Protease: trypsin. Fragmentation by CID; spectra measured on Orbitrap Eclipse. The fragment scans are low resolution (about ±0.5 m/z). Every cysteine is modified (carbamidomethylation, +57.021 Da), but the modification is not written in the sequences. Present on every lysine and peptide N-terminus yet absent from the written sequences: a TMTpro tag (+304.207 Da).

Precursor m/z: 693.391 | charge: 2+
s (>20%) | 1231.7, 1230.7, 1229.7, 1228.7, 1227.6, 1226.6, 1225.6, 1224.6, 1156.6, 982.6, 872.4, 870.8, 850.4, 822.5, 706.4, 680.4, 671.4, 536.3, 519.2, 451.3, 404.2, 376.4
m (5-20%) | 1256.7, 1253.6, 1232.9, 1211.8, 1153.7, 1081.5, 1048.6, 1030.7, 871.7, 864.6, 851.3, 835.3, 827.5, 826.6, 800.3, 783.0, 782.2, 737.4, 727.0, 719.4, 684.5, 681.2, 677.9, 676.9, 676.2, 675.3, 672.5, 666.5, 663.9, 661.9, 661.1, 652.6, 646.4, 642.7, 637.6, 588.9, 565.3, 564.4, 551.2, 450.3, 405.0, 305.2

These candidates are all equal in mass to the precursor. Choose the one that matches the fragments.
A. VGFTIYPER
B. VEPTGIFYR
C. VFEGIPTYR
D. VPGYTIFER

Answer: C, VFEGIPTYR.

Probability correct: 0.99
What each peak is: 982.6 -> y8, 850.4 -> b5, 680.4 -> b3, 706.4 -> y6, 404.2 -> b1, 536.3 -> y4, 376.4 -> a1, 519.2 -> y4-17, 822.5 -> a5, 851.3 -> b5 isotope, 737.4 -> b4, 684.5 -> precursor-18^2+, 835.3 -> y7, 551.2 -> b2, 681.2 -> b3 isotope, 1211.8 -> b8, 1048.6 -> b7, 405.0 -> b1 isotope, 1030.7 -> b7-18, 719.4 -> b4-18